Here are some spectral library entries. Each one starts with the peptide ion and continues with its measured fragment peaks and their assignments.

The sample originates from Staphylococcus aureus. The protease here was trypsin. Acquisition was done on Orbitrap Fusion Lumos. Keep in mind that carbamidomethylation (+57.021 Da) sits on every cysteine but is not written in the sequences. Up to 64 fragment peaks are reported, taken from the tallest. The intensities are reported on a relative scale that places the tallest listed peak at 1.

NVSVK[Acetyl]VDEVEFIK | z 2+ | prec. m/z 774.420
[120.081, 0.035] "imm F", [120.772, 0.017], [126.091, 0.303] "imm K(ac)-NH3"
[127.086, 0.014], [129.102, 0.046] "y1-H2O", [130.086, 0.024] "y1-NH3"
[141.102, 0.081], [143.118, 0.055] "imm K(ac)", [143.183, 0.019]
[144.432, 0.020], [147.113, 0.070] "y1", [154.862, 0.021]
[158.200, 0.023], [159.113, 0.109] "internal VS-CO", [169.097, 0.127] "internal VS-H2O"
[178.270, 0.052], [186.123, 0.910] "a2", [187.108, 0.071] "internal VS"
[200.901, 0.027], [204.133, 0.029], [211.446, 0.025]
[214.118, 0.379] "b2", [242.187, 0.136] "y2-H2O", [260.197, 0.070] "y2"
[266.113, 0.033], [268.164, 0.063], [270.181, 0.101] "internal VK[Acetyl]"
[283.141, 0.356] "b3-H2O", [301.151, 0.110] "b3", [339.203, 0.054] "internal SVK[Acetyl]-H2O"
[344.146, 0.092] "internal VDE", [357.215, 0.194] "internal SVK[Acetyl]", [382.210, 0.085] "b4-H2O"
[385.212, 0.034] "internal K[Acetyl]VD", [407.267, 0.177] "y3", [466.262, 0.034]
[473.192, 0.095] "internal DEVE", [484.274, 0.035], [514.253, 0.103] "internal K[Acetyl]VDE"
[536.312, 0.226] "y4", [570.321, 0.049] "b5", [572.264, 0.048]
[574.816, 0.044] "y9^2+", [585.326, 0.051], [613.323, 0.091]
[620.258, 0.093], [635.376, 0.131] "y5", [719.321, 0.081]
[742.358, 0.079], [764.427, 0.106] "y6", [781.426, 0.045]
[879.452, 0.743] "y7", [889.431, 0.093], [978.521, 0.877] "y8"
[1003.534, 0.049], [1060.505, 0.052], [1148.632, 1.000] "y9"
[1247.706, 0.294] "y10", [1316.731, 0.054] "y11-H2O", [1334.734, 0.950] "y11"
[1389.246, 0.051]
Probability: 90%

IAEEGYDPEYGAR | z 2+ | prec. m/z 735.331
[136.076, 0.033] "imm Y", [157.134, 0.084] "a2", [175.119, 0.017] "y1"
[185.129, 0.129] "b2", [193.097, 0.012], [201.087, 0.051] "internal AE"
[231.098, 0.017] "internal EE-CO", [241.082, 0.028] "internal EE-H2O", [259.093, 0.032] "internal EE"
[303.178, 0.032] "y3", [314.172, 0.048] "b3", [316.115, 0.013] "internal EEG"
[330.131, 0.025] "internal AEE", [336.120, 0.016] "internal GYD", [387.152, 0.012] "internal AEEG"
[433.173, 0.027] "internal GYDP", [443.216, 0.011] "b4", [461.168, 0.010]
[465.164, 0.011] "internal EGYD", [466.242, 0.079] "y4", [576.196, 0.010]
[595.287, 0.018] "y5", [675.315, 0.025] "y6-NH3", [692.338, 1.000] "y6"
[807.366, 0.169] "y7", [970.428, 0.091] "y8", [1027.450, 0.389] "y9"
[1138.480, 0.050] "y10-H2O", [1156.492, 0.231] "y10", [1267.522, 0.041] "y11-H2O"
[1285.535, 0.172] "y11", [1356.571, 0.138] "y12"
Probability: 99%

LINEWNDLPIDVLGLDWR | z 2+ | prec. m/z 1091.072
[117.324, 0.024], [120.081, 0.045], [129.468, 0.023]
[136.076, 0.050], [155.081, 0.145], [159.091, 0.077] "imm W"
[173.128, 0.030], [175.119, 0.054] "y1", [176.016, 0.031]
[183.149, 0.029], [185.128, 0.032], [197.128, 0.036]
[199.109, 0.034], [199.179, 0.069] "a2", [201.124, 0.040]
[227.175, 0.075] "b2", [240.171, 0.048], [243.134, 0.041]
[244.094, 0.085] "internal NE", [268.165, 0.183], [295.166, 0.053]
[323.063, 0.037], [341.220, 0.085] "b3", [345.757, 0.037]
[357.179, 0.066] "internal INE", [361.198, 0.510] "y2", [430.171, 0.081] "internal NEW"
[449.239, 0.260], [470.260, 0.064] "b4", [646.332, 0.103] "y5"
[759.422, 0.062] "y6", [858.478, 0.288] "y7", [901.442, 0.060]
[973.525, 0.080] "y8", [1183.642, 1.000] "y10", [1282.702, 0.135]
[1284.749, 0.090], [1296.734, 0.149] "y11", [1411.731, 0.100] "y12"
[1526.803, 0.345], [1712.848, 0.112]
Probability: 99%

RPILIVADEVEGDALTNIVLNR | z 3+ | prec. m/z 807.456
[120.080, 0.116], [129.101, 0.020], [147.112, 0.024]
[169.097, 0.029], [173.092, 0.028], [177.102, 0.024]
[183.076, 0.040], [201.087, 0.028], [205.097, 0.061]
[212.102, 0.024], [227.102, 0.022], [240.133, 0.039]
[258.108, 0.038], [261.155, 0.043], [263.105, 0.021]
[284.122, 0.029], [320.124, 0.081], [339.203, 0.044]
[356.145, 0.041], [359.171, 0.076], [360.229, 0.030]
[362.137, 0.022], [377.183, 0.030], [387.167, 0.034]
[389.253, 0.021], [402.246, 0.030] "y3", [438.273, 0.023]
[460.286, 0.031], [501.313, 0.031] "y4", [502.193, 0.049]
[520.202, 0.031], [548.352, 0.023], [559.355, 0.059]
[599.249, 0.023], [602.344, 0.021], [643.250, 0.025]
[658.426, 0.130], [670.285, 0.029], [692.482, 0.029] "b6"
[728.447, 0.031] "y6", [741.334, 0.033], [756.344, 0.033]
[757.493, 0.204], [759.335, 0.027], [829.489, 0.141] "y7"
[832.443, 0.075], [856.562, 0.237], [878.550, 0.103] "b8"
[927.598, 0.196], [942.574, 0.046] "y8", [946.541, 0.035]
[998.636, 0.113], [1007.589, 0.175] "b9", [1013.615, 0.040] "y9"
[1075.577, 0.044] "y20-NH3^2+", [1095.689, 1.000], [1106.657, 0.047] "b10"
[1128.615, 0.034], [1185.653, 0.062] "y11", [1207.624, 0.028]
[1210.717, 0.313], [1314.698, 0.061] "y12", [1414.781, 0.060]
[1427.720, 0.034]
Probability: 99%